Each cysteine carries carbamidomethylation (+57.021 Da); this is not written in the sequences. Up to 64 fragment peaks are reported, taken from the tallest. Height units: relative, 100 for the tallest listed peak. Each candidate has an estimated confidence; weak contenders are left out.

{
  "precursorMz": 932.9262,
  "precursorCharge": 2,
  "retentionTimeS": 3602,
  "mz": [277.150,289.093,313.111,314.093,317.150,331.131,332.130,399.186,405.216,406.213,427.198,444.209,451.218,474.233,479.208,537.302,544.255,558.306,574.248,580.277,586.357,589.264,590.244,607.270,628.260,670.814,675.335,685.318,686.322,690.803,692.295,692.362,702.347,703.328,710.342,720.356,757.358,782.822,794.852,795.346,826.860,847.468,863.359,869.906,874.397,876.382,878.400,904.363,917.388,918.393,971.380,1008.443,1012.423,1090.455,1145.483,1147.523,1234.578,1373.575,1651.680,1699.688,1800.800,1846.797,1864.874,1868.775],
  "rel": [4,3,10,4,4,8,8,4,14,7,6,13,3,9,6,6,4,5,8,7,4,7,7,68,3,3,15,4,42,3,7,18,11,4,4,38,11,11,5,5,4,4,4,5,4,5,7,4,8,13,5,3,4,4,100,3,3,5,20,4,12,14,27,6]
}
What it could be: {"YIQSDIPMCAPNQGDR": "secure, 99%"}
Elemental formula: C77H121N23O27S2; Precursor mass error: +7.2 ppm; Matched intensity: 54%; Bonds covered: 9 of 15; Source protein: Uncharacterized membrane protein P31B10.04 (SPCP31B10.04, Q9USH0); Protein positions: 76-91; Species: Schizosaccharomyces pombe; Observed mass: 1863.838 Da
Interpreted peaks: 589.264 is y5 | 686.322 is y6 +P | 757.358 is y7 +A | 917.388 is y8 +C | 1145.483 is y10 +PM | 1373.575 is y12 +DI | 794.852 is y14^2 +QS | 277.150 is b2 +YI | 405.216 is b3 +Q | 607.270 is b5 +SD | 720.356 is b6 +I | 474.233 is b4-H2O | 590.244 is b5-NH3 | 702.347 is b6-H2O | 703.328 is b6-NH3 | 1090.455 is b9-H2O | 692.362 is a6 | 444.209 is IQSD internal

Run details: Sampled organism(s): Schizosaccharomyces pombe 927. Sample details: material: mitochondria; extract: anti-cMyc immunoprecipitate. The protein sample was treated with trypsin for digestion. What were the spectra measured on? timsTOF Pro.